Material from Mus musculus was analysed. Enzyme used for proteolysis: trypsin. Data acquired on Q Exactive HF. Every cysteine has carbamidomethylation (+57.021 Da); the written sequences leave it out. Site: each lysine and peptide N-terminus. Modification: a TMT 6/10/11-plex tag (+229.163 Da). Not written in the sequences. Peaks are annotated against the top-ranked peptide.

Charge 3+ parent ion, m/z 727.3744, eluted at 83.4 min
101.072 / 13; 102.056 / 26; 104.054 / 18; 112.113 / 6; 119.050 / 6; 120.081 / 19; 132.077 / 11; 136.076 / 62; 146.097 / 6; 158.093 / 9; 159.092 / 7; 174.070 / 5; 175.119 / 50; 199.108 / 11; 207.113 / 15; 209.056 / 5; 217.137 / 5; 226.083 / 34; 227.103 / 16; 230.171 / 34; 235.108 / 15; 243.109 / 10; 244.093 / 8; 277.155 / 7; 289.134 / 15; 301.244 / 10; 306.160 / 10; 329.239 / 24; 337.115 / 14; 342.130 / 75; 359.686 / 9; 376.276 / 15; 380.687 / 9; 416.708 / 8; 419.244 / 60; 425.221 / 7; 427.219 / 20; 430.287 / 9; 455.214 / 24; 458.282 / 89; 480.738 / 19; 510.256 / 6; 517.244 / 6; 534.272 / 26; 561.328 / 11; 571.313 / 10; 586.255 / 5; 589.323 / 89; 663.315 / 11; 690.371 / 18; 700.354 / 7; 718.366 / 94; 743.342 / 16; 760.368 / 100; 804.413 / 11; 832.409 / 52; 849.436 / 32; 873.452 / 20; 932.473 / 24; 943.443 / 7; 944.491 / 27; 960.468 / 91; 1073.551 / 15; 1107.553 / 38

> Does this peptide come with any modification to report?
No, none to report.

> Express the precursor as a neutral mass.
2179.101 Da, i.e. (m/z − 1.00728) × 3.

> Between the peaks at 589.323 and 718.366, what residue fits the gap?
That is a gap of 129.043, so it matches glutamate (E) (residue mass 129.043).

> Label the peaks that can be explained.
| m/z | ion |
|---|---|
| 101.072 | imm. Q |
| 102.056 | imm. E |
| 104.054 | imm. M |
| 136.076 | imm. Y |
| 158.093 | y1-NH3 |
| 175.119 | y1 |
| 199.108 | int(PE-CO) |
| 207.113 | int(YA-CO) |
| 226.083 | int(EN-H2O) |
| 227.103 | int(PE) |
| 230.171 | intact tag |
| 235.108 | int(YA) |
| 243.109 | int(NQ) |
| 244.093 | int(EN) |
| 277.155 | int(IY) |
| 289.134 | y2-NH3 |
| 301.244 | a1 |
| 306.160 | y2 |
| 329.239 | b1 |
| 342.130 | int(PED) |
| 380.687 | y6²⁺ |
| 419.244 | y3 |
| 430.287 | a2 |
| 455.214 | int(IPED) |
| 458.282 | b2 |
| 517.244 | y4-NH3 |
| 534.272 | y4 |
| 561.328 | a3 |
| 571.313 | b3-H2O |
| 586.255 | int(PEDIM) |
| 589.323 | b3 |
| 663.315 | y5 |
| 690.371 | a4 |
| 700.354 | b4-H2O |
| 718.366 | b4 |
| 743.342 | y6-NH3 |
| 760.368 | y6 |
| 804.413 | a5 |
| 832.409 | b5 |
| 873.452 | y7 |
| 932.473 | a6 |
| 943.443 | b6-NH3 |
| 944.491 | y8 |
| 960.468 | b6 |
| 1073.551 | b7 |
| 1107.553 | y9 |

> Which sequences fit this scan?
* VEMENQIYAIPEDIMR (0.99)

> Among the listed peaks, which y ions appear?
y1, y2, y3, y4, y5, y6, y7, y8 and y9.

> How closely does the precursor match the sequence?
Calculated m/z: 727.3691; error: +7.2 ppm.

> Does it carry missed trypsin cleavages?
Count: 0.

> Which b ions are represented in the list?
b1, b2, b3, b4, b5, b6 and b7.